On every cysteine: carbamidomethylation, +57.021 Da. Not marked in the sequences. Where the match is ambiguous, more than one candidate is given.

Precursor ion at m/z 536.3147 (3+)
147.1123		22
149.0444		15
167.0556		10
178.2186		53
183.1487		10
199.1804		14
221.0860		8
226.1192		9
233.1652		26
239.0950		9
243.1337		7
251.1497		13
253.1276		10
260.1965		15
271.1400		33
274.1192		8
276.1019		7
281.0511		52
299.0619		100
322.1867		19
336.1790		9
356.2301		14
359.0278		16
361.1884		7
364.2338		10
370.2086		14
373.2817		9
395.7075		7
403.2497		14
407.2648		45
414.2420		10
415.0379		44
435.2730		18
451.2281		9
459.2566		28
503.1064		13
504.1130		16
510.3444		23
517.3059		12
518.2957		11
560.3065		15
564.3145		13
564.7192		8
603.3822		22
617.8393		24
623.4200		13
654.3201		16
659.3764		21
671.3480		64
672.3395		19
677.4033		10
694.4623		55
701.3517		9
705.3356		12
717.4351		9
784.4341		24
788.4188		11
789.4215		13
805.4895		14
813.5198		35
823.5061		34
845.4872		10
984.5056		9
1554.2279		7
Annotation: 147.11 -> y1, 260.20 -> y2, 373.28 -> y3, 510.34 -> y4, 623.42 -> y5, 694.46 -> y6, 823.51 -> y7, 356.23 -> b2, 671.35 -> b6, 336.18 -> b6^2+, 784.43 -> b7, 984.51 -> b9, 617.84 -> b11^2+, 805.49 -> y7-H2O, 403.25 -> y7-H2O^2+, 517.31 -> y9-NH3^2+, 654.32 -> b6-NH3, 322.19 -> int(AIH), 364.23 -> int(IHI), 435.27 -> int(AIHI), 451.23 -> int(EAIH)
Leading candidate: LK(+114.04)GSGNLEAIHIIK
ID confidence: firm
Other candidates: nothing close
Modified residues: a diglycine remnant of ubiquitin on K2 | Elemental formula: C71H123N21O21 | Theoretical neutral mass: 1605.9202 Da | Mass error: +1.3 ppm | Bonds covered: 9 of 13 | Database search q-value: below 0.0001 | Precursor neutral mass: 1605.922 Da | Residues the ladder does not order: L1-K2, G3-N6

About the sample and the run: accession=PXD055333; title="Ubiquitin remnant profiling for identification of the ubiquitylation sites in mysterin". The sample was obtained from Homo sapiens. Conditions of this sample: strain: HEK293T; material: cells; genotype: mysterin RING finger and ATPase mutant (H4014N/K2426A/K2775A) overexpression; extract: K-ε-GG ubiquitin remnant peptide enrichment. Proteins were subjected to digestion with trypsin. Tandem mass spectra were obtained on Orbitrap Fusion Lumos by means of HCD fragmentation.